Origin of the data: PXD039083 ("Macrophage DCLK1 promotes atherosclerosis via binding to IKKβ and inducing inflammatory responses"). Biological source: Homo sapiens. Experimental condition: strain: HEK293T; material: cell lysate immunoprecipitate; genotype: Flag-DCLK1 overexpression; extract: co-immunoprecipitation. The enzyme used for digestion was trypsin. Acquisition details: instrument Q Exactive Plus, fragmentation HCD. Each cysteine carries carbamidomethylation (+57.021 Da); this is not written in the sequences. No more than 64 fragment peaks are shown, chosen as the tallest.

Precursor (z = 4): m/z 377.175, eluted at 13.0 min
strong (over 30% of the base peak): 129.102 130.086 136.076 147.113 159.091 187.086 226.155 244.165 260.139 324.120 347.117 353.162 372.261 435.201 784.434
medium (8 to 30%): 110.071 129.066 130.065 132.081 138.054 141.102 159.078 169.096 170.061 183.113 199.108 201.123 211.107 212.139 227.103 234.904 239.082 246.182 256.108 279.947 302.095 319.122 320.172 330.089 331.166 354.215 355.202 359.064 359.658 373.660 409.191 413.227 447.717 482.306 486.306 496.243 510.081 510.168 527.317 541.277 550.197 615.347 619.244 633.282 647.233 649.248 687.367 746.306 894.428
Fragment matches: 129.102 y1-H2O, 147.113 y1, 159.091 imm(W), 347.117 b2, 130.086 y1-NH3, 246.182 y2, 647.233 int. PDCHH, 110.071 imm(H), 319.122 a2, 496.243 y8++, 746.306 int. PDCHHV, 447.717 y7++, 331.166 y8+++, 482.306 y4, 894.428 y7
Possible sequences:
#1 WCPAPDCHHVVK | secure, 99%
Elemental formula: C66H96N20O17S2 | Intensity explained: 36% | Bond coverage: 6 of 11 | Source protein: E3 ubiquitin-protein ligase ARIH1 (ARIH1, Q9Y4X5) | Species: Homo sapiens | Order taken from the database: W1-C2, P3-A4, D6-H8, H9-V10